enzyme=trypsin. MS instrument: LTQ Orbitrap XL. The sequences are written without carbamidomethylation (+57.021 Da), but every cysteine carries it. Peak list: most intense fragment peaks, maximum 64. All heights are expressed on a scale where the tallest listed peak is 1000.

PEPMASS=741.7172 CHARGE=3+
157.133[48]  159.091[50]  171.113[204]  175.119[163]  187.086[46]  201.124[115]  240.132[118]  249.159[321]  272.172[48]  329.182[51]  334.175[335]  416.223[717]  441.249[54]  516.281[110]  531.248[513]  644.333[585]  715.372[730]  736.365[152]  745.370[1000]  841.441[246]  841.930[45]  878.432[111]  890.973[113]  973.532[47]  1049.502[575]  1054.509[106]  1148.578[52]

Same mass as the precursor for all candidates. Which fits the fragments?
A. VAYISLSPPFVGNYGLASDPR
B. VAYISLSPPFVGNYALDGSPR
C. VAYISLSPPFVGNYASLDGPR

B; VAYISLSPPFVGNYALDGSPR. Matching b and y ions: 9 for A, 12 for B and 10 for C.

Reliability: 99%
Marked peaks: 745.370 y14^2, 715.372 y7, 416.223 y4, 644.333 y6, 1049.502 y10, 531.248 y5, 334.175 b3, 171.113 b2, 175.119 y1, 736.365 y14-H2O^2, 201.124 IS internal, 878.432 y8, 516.281 b5-H2O, 441.249 PPFV internal, 1148.578 y11, 272.172 y2